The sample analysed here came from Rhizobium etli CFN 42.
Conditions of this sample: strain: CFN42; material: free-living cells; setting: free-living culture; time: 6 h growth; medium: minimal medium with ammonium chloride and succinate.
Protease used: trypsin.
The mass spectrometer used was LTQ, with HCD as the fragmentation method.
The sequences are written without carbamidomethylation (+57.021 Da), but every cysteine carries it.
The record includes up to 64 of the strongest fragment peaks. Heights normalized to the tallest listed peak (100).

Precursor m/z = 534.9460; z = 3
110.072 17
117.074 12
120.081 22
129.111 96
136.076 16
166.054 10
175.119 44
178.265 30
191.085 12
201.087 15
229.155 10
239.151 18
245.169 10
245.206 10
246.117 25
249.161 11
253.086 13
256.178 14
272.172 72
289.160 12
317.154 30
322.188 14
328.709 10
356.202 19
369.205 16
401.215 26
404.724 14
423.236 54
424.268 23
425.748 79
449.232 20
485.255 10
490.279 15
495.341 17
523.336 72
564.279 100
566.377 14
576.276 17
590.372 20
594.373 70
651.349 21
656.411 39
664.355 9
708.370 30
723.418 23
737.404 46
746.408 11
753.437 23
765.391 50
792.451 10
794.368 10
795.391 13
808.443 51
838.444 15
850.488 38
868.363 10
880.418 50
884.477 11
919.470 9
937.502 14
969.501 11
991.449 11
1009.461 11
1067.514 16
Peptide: VRPAVAQ(+0.98)DGGDITFR
Match confidence: 0.99
Modified residues: deamidation on Q7; Chemical formula: C69H111N21O23; Theoretical neutral mass: 1601.8162 Da; Explained intensity: 36%; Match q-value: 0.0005; Source protein: Nitrogen fixation protein (nifUch1, Q2KD83); Protein positions: 128-142; Species: Rhizobium etli; Neutral mass: 1601.816 Da; Order taken from the database: V1-R2, P3-A4
Explained peaks: immonium F at 120.081, y1 at 175.119, b2-NH3 at 239.151, b2 at 256.178, y2 at 322.188, y3 at 423.236, b4 at 424.268, a5 at 495.341, b5 at 523.336, a6 at 566.377, b6 at 594.373, y5 at 651.349, y6 at 708.370, b7 at 723.418, y7 at 765.391, b8 at 838.444, y8 at 880.418, y9-H2O at 991.449, y9 at 1009.461, b11 at 1067.514